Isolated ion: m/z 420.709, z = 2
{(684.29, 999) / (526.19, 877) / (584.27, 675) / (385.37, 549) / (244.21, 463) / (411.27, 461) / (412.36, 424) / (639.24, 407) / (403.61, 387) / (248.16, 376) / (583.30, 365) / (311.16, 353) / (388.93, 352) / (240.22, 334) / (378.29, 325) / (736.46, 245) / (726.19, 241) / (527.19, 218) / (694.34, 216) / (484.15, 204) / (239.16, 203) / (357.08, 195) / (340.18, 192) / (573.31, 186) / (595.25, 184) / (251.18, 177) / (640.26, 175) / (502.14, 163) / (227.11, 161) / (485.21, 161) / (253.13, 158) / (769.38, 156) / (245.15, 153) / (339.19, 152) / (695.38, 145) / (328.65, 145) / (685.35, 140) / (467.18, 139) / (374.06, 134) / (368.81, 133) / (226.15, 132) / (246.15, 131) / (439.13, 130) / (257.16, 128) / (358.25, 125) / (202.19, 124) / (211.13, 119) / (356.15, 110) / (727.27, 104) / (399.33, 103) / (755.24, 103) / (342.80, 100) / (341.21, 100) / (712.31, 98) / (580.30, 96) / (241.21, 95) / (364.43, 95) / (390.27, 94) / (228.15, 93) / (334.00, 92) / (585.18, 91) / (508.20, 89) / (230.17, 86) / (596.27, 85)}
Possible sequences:
  NSLDYTK - almost certain
Formula: C36H57N9O14; Calculated mass: 839.4025 Da; Explained intensity: 23%; Cleavages seen: 6 of 6; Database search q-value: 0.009; Species: Bacillus subtilis; Precursor neutral mass: 839.403 Da; Order taken from the database: none
Marked peaks: b(2) = 202.19, y(2)-H2O = 230.17, y(2) = 248.16, y(3) = 411.27, y(4) = 526.19, y(4) M+1 = 527.19, y(5) = 639.24, y(5) M+1 = 640.26, b(6) = 694.34, y(6) = 726.19, y(6) M+1 = 727.27

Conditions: Source organism: Bacillus subtilis subsp. subtilis NCIB 3610 = ATCC 6051 = DSM 10. Sample details: strain: NCIB 3610; material: pellicle biofilm cells; time: 32 h. Cleaved with trypsin. Fragmentation: HCD. Fragment tolerance: 0.5 m/z.